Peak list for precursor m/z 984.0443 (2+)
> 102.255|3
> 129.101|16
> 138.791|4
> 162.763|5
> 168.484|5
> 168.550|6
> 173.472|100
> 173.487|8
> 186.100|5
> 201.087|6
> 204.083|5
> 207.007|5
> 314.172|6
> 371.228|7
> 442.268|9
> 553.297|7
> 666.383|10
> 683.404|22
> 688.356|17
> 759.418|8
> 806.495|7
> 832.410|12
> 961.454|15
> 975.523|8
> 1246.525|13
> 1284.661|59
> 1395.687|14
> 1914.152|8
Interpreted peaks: 688.356 y7 | 832.410 y9 | 961.454 y10 | 1284.661 y13 | 371.228 b3 | 442.268 b4 | 683.404 b6 | 129.101 y1-H2O | 1395.687 y14-NH3 | 666.383 b6-NH3 | 759.418 b15-NH3^2 | 975.523 prec-NH3^2 | 201.087 internal-EA | 314.172 internal-EAL
ID: LKEALQPLLEGSPTGSQAK
Est. probability: 0.90
Theoretical neutral mass: 1966.0735 Da; Error: +0.3 ppm; Intensity explained: 53%; Cleavages seen: 6 of 18; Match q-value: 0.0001; Neutral mass: 1966.074 Da

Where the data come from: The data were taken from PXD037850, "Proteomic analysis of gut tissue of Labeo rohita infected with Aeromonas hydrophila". The sample comes from Labeo rohita. Recorded for this sample: material: intestine tissue; treatment: vehicle (PBS injection); time: 48 hours post infection. Protease: trypsin. Fragmentation was carried out by HCD, with Orbitrap Fusion as the instrument.